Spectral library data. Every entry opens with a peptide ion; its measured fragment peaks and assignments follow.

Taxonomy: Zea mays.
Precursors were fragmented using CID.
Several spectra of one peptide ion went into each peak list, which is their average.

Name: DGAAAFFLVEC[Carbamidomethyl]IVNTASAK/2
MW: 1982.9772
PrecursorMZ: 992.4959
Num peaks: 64
191.118 8
315.125 25 b4
318.172 18
386.164 23 b5
388.223 8
390.193 7
415.208 7
416.210 10
421.201 11
449.198 62
489.229 7
504.281 7
510.275 9
518.288 44
533.228 31 b6
534.285 21
544.270 19
562.278 100
591.298 18 y6
631.365 17
635.272 9
646.309 7
647.372 7
652.300 14 a7
657.339 8
675.364 47
680.297 44 b7
682.281 7
690.364 15 y7
691.381 7
702.407 20
709.347 16
721.385 7
749.349 7
765.383 16 a8
780.386 7
793.375 28 b8
803.456 11 y8
804.444 10
805.411 9
822.425 25
831.449 12
892.447 20 b9
893.486 8
893.501 9
893.521 8
894.446 7
906.469 10 y17^2
946.470 17 y9-17
963.477 17 y9
984.981 12
1077.518 8
1092.522 35 y10
1093.536 50
1164.578 30
1182.508 7
1191.593 23 y11
1192.601 34
1193.586 8
1207.608 7
1304.681 9 y12
1311.639 28
1424.733 7
1425.734 21
Confidence: very high

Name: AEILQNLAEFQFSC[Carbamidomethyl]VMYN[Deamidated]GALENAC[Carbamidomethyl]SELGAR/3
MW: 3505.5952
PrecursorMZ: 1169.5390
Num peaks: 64
303.172 25 y3
490.225 25
555.313 56 b5
610.286 28 y11^2
624.325 17
632.333 25 y6
647.807 28
670.340 18
674.302 19 y13^2
731.818 53 y14^2
732.809 22
777.237 19
781.879 26
783.426 32
792.365 39 y7
794.340 22
813.345 100 y15^2
830.408 36
836.455 27 b8-17
846.870 23
853.462 88 b8
862.941 20
863.395 27 y8
878.870 36 y16^2
928.402 31 y17^2
942.441 18
965.471 19 b9-17
977.435 74 y9
978.416 35
982.512 49 b9
1008.409 33 y18^2
1009.425 18
1009.946 19
1010.935 18
1023.466 36
1052.436 66
1052.923 28
1065.799 17
1106.457 28 y10
1109.467 36
1117.826 26
1125.461 26 y20^2
1126.453 62
1127.001 29
1129.567 33 b10
1130.572 36 b10 isotope
1136.018 21
1136.493 18
1158.838 20
1163.844 70 parent-17^3
1164.510 19
1171.247 32
1171.510 17
1171.567 19
1172.319 18
1190.011 27
1190.507 48
1238.469 17
1257.616 31 b11
1258.643 25
1263.535 43
1328.572 27
1404.716 24 b12
1406.700 17
Confidence: very high

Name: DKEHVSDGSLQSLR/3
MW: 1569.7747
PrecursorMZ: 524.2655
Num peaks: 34
375.228 55 y3
452.214 14
464.202 9
469.198 10 b9-18^2
478.696 7
482.232 11 a4
486.260 26 y4-17
502.253 4
502.734 5
503.286 100 y4
510.221 31 b4
518.587 12 parent-17^3
539.246 19
596.268 39
609.287 18 b5
616.368 37 y5
650.370 7
694.280 8
703.398 25 y6
747.427 63
753.335 5
759.338 7
760.422 19 y7
794.389 12
811.347 13 b7
812.400 20
840.368 9 a8
868.370 21 b8
875.455 11 y8
937.386 19 b9-18
955.396 50 b9
962.476 12 y9
965.489 4
1061.546 2 y10
Confidence: very high

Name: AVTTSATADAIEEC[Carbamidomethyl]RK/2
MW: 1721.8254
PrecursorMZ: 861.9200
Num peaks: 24
355.190 32 b4-18
442.221 24 b5-18
463.237 23 y3
513.258 34 b6-18
531.270 28 b6
592.276 33 y4
632.311 32 b7
675.808 27 y12^2
685.341 15 b8-18
721.321 56 y5
726.334 41 y13^2
726.833 46 y13^2 isotope
768.346 25 y14-17^2
776.858 100 y14^2
818.375 21 b9
834.398 32 y6
852.905 63 parent-18^2
864.402 36
905.437 55 y7
1020.466 47 y8
1091.500 45 y9
1192.550 53 y10
1263.596 20 y11
1350.613 21 y12
Confidence: very high

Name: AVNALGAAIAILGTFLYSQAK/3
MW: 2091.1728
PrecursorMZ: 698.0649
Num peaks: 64
255.142 17
285.150 15 b3
286.150 15
328.196 19 y3-18
356.186 78 b4
358.193 17
382.194 24
385.234 50 int. ILGT
391.229 19
415.227 16 y4-18
418.203 14
418.225 25
424.251 26
426.259 15
433.224 53 y4
434.243 14
440.211 22
452.245 21 b5-17
453.239 18
481.268 16
527.313 22
539.545 15
555.299 17 y10-18^2
567.319 14
568.334 16
582.153 15
582.389 17
596.299 99 y5
597.321 42 b7
614.281 20
616.308 20
622.371 22
623.339 31
640.370 29 a8
666.361 18
668.370 26 b8
669.359 15
670.370 22
670.419 15
682.381 46
689.366 18
689.926 17
709.387 93 y6
734.388 15
750.383 22
761.352 15
773.450 20
781.438 16 b9
852.475 14 b10
853.496 24
856.443 52 y7
861.464 26
868.396 25
948.520 26 b11-17
949.407 20
950.555 19
958.498 43
980.502 15
996.513 35 y9-18
997.495 24 y9-17
1014.513 100 y9
1018.134 15
1110.588 19 y10-17
1127.592 31 y10
Confidence: very high